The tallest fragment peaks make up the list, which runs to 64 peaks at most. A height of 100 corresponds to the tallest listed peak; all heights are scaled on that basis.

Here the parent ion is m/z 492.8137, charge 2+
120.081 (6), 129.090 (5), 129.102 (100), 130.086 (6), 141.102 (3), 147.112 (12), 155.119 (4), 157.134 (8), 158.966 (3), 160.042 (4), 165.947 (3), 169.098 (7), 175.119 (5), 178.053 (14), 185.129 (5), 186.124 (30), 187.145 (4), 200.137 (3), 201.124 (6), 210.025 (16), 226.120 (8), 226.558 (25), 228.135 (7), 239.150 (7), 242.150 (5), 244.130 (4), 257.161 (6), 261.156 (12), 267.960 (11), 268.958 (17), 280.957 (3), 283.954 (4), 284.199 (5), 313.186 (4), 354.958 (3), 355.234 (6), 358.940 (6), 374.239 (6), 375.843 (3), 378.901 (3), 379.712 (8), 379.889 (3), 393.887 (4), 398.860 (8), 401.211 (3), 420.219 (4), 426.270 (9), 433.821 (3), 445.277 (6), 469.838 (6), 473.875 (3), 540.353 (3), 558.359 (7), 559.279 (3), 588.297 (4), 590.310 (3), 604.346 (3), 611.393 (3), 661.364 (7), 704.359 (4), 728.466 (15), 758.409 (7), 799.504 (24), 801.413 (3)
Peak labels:
147.112,y1
261.156,y2
374.239,y3
445.277,y4
558.359,y5
728.466,y7
799.504,y8
186.124,b2
257.161,b3
540.353,b6
611.393,b7
129.102,y1-H2O
130.086,y1-NH3
244.130,y2-NH3
169.098,b2-NH3
239.150,b3-H2O
242.150,int(AGL)
284.199,int(GLL)
355.234,int(AGLL)
Possible sequences:
1) GKAGLLALNK [0.99]
Modified residues: none; Chemical formula: C44H81N13O12; Calculated mass: 983.6128 Da; Error: +0.1 ppm; Neutral mass: 983.613 Da

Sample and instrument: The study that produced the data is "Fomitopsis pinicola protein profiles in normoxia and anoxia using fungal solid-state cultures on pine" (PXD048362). Source species: Fomitopsis pinicola. The proteins had been digested by trypsin. For these measurements the instrument was Orbitrap Exploris 480.